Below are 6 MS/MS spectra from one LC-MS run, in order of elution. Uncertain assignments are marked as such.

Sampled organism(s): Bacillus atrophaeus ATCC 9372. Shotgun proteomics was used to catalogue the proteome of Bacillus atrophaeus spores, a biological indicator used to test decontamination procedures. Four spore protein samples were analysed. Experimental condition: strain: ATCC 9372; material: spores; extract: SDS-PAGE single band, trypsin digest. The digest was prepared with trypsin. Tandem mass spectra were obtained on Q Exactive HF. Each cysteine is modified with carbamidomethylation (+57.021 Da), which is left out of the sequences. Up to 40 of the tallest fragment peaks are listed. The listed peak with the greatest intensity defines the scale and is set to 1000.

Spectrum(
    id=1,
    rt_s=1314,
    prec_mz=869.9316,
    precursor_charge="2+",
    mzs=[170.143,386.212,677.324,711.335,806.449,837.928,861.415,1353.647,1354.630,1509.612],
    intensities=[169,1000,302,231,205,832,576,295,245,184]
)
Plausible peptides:
1. YHRRPGSMGPVDPNR - possible
Interpreted peaks: 386.21 y3, 677.32 b12^2+, 861.42 prec-NH3^2+, 1353.65 b12

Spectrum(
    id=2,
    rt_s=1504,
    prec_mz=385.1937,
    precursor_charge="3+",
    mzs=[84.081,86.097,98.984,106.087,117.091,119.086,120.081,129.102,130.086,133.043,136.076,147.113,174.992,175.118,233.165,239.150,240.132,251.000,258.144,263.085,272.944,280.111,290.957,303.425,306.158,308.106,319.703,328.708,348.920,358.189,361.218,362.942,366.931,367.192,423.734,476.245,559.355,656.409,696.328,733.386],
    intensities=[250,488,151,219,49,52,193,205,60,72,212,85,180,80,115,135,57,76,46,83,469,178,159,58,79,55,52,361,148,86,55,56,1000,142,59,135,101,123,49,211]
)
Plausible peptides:
1. CFIGGTDKQK - probable
Mass error: -0.4 ppm | Share of listed intensity explained: 33% | Stretches of unproven order: C1-F2, G4-Q9
Interpreted peaks: 84.08 immonium K-NH3, 86.10 immonium L/I, 120.08 immonium F, 129.10 y1-H2O, 130.09 y1-NH3, 133.04 a1, 147.11 y1, 258.14 y2-NH3, 280.11 a2, 308.11 b2, 358.19 y7-H2O^2+, 367.19 y7^2+, 423.73 y8^2+, 733.39 y7

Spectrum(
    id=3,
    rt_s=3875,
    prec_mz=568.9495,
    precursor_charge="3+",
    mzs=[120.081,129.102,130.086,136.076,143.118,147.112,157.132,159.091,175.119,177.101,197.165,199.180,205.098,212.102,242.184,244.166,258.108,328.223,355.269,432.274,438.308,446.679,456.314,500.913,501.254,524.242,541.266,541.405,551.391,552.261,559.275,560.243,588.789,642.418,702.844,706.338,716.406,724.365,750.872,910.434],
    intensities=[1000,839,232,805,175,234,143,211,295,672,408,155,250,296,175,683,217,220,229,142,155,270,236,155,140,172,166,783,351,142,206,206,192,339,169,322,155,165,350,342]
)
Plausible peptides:
1. GFPNLNNNKFEGEPK - probable
Mass error: -0.0 ppm | Share of listed intensity explained: 42% | Stretches of unproven order: G1-F2, P3-L5, N6-K9, E11-E13
Interpreted peaks: 120.08 immonium F, 129.10 y1-H2O, 130.09 y1-NH3, 147.11 y1, 177.10 a2, 205.10 b2, 244.17 y2, 541.27 y5-H2O, 559.28 y5, 588.79 y10^2+, 706.34 y6, 750.87 y13^2+

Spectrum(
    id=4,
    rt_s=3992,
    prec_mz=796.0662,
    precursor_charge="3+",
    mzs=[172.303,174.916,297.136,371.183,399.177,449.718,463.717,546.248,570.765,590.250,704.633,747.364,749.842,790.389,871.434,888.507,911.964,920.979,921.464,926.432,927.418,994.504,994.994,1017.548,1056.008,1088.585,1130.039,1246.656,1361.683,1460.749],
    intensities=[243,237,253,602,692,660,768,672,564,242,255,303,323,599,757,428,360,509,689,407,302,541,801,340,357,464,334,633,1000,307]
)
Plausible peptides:
1. FGGHFVSGHVDGTAEITRIEEK - probable
Mass error: +2.3 ppm | Share of listed intensity explained: 70% | Stretches of unproven order: F1-H4, S7-H9, G12-T13, I16-E20, E21-K22
Interpreted peaks: 371.18 a4, 399.18 b4, 463.72 b9^2+, 546.25 b5, 570.77 b11^2+, 749.84 b15^2+, 790.39 prec-NH3^3+, 871.43 y16^2+, 888.51 y7, 911.96 y17-H2O^2+, 920.98 y17^2+, 926.43 b9, 994.50 y18^2+, 1017.55 y8, 1056.01 b20^2+, 1088.59 y9, 1246.66 y11, 1361.68 y12, 1460.75 y13

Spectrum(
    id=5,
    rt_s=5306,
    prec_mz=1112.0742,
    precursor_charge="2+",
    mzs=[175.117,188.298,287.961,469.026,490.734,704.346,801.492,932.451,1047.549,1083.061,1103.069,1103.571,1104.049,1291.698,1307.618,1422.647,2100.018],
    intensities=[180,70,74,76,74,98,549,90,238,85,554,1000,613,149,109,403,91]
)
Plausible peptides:
1. EGFVRDVEFVEDSKQGIIR - probable
Mass error: +0.3 ppm | Share of listed intensity explained: 76% | Stretches of unproven order: G2-D6, V7-E8, F9-E11, S13-I18
Interpreted peaks: 175.12 y1, 704.35 b6, 801.49 y7, 932.45 b8, 1047.55 y18^2+, 1103.07 prec-H2O^2+, 1103.57 prec-NH3^2+, 1291.70 y11, 1307.62 b11, 1422.65 b12

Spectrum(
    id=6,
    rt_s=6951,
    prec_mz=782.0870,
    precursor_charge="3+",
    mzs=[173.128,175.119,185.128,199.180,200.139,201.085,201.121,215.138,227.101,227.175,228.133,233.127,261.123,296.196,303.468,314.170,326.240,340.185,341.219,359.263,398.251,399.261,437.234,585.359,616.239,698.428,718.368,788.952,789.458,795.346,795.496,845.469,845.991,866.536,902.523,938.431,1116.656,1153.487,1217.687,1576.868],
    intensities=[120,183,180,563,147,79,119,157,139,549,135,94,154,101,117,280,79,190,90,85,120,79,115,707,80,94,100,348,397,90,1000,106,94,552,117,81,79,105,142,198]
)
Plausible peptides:
1. LIVTDGVFSM(ox)DGNIAPLPEIVK - probable
Mass error: -0.2 ppm | Share of listed intensity explained: 59% | Stretches of unproven order: T4-F8, S9-I14, P16-L17, P18-E19, I20-K22
Interpreted peaks: 173.13 internal-VT-CO, 185.13 internal-IA, 199.18 a2, 200.14 internal-NI-CO, 201.12 internal-VT, 227.10 internal-PE, 227.18 b2, 228.13 internal-NI, 326.24 b3, 340.19 internal-LPE, 359.26 y3, 398.25 y7^2+, 585.36 y5, 795.50 y7, 845.47 b8, 866.54 y8